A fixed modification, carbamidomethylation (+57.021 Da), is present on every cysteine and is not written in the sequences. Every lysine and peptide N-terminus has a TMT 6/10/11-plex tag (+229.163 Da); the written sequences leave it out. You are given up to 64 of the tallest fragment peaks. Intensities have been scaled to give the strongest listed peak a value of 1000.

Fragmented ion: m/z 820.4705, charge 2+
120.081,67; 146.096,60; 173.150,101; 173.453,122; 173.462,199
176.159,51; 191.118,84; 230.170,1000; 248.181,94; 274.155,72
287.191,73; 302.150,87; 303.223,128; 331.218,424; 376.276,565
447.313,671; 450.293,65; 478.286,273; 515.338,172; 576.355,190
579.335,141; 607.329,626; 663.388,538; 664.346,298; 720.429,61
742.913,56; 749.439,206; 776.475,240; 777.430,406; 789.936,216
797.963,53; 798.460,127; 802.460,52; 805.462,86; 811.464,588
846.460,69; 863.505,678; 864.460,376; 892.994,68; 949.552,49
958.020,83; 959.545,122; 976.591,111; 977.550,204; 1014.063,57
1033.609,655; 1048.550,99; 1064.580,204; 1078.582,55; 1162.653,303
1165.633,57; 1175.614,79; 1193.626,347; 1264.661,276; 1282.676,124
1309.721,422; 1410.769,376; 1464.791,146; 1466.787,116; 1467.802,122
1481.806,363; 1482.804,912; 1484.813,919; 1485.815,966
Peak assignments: 376.276 y1+ +K | 447.313 y2+ +A | 576.355 y3+ +E | 663.388 y4+ +S | 776.475 y5+ +L | 863.505 y6+ +S | 976.591 y7+ +L | 1033.609 y8+ +G | 1162.653 y9+ +E | 1309.721 y10+ +F | 331.218 b1+ +T | 478.286 b2+ +F | 607.329 b3+ +E | 664.346 b4+ +G | 777.430 b5+ +L | 864.460 b6+ +S | 977.550 b7+ +L | 1064.580 b8+ +S | 1193.626 b9+ +E | 1264.661 b10+ +A | 846.460 b6-H2O+ | 959.545 b7-H2O+ | 1175.614 b9-H2O+ | 303.223 a1+ | 450.293 a2+ | 579.335 a3+ | 749.439 a5+ | 949.552 a7+ | 1165.633 a9+ | 811.464 precursor-H2O++ | 120.081 imm. F | 230.170 tag ion
Plausible peptides: {"TFEGLSLSEAK": "99%"}
Precursor error: +1.8 ppm | Intensity explained: 63% | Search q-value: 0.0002 | Observed mass: 1638.926 Da

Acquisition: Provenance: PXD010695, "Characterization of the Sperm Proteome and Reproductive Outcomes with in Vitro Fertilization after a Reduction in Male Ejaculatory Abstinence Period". Species of origin: Homo sapiens. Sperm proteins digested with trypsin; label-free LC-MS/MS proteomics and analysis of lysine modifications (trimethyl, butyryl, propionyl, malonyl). Conditions of this sample: material: sperm from semen; clinical group: normal. Proteins were proteolysed with trypsin. MS instrument: Orbitrap Fusion | fragmentation: HCD.